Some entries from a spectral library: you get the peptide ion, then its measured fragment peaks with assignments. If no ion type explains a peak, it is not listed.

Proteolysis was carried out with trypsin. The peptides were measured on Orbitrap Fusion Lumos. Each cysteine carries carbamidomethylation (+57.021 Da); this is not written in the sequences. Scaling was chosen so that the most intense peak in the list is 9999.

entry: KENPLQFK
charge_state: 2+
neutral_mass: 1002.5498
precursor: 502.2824
|M/Z|height|label|
|:-:|:-:|:-:|
|101.1072|521|a1|
|102.0549|3272|imm E|
|120.0808|456|imm F|
|129.1021|8726|y1-18|
|130.0862|6705|y1-17|
|147.1127|9999|y1|
|240.1337|2987|b2-18|
|241.1166|319|b2-17|
|258.1446|8059|b2|
|294.1812|683|y2|
|355.1622|288|b3-17|
|405.2129|417|y3-17|
|422.2374|322|y3|
|535.3262|339|y4|
|582.3169|335|b5|
|615.3544|1242|y5-17|
|632.3767|1827|y5|
|710.3771|304|b6|
|746.4169|1191|y6|
Confidence: confident, 99%